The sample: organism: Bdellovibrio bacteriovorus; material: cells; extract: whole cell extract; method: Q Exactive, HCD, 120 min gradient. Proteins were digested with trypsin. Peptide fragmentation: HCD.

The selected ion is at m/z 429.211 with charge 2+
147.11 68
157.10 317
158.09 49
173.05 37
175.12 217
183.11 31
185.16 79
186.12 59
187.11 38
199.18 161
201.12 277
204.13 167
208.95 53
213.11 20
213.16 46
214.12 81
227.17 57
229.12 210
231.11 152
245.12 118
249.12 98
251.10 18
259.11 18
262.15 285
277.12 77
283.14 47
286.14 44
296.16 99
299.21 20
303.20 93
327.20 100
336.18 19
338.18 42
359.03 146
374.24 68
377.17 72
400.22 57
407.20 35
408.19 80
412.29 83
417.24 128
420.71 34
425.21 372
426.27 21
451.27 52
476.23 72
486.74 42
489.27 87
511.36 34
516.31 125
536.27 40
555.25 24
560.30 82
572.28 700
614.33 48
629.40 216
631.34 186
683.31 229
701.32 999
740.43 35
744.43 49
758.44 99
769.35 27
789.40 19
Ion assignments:
m/z 175.12: y1
m/z 262.15: y2
m/z 425.21: y3
m/z 572.28: y4
m/z 701.32: y5
m/z 157.10: b2
m/z 286.14: b3
m/z 158.09: y1-NH3
m/z 245.12: y2-NH3
m/z 407.20: y3-H2O
m/z 408.19: y3-NH3
m/z 555.25: y4-NH3
m/z 249.12: int EF-CO
m/z 251.10: int YS
m/z 259.11: int EF-H2O
m/z 277.12: int EF
Peptide call: GVEFYSR (prob. 99%)
Modified residues: none; Intensity explained: 46%; Bond coverage: 5 of 6; Protein match: Activator of Hsp90 ATPase homologue 1/2-like C-terminal domain-containing protein (B9G79_01250, A0A1Z3N489); Residues: 214-220; Species: Bdellovibrio bacteriovorus; Measured neutral mass: 856.407 Da
Likely interfering peptide: VEIVNVGK (2+), giving y1 147.11, y2 204.13, b2 229.12, y3 303.20, y4 417.24, y5 516.31, y6 629.40, y7 758.44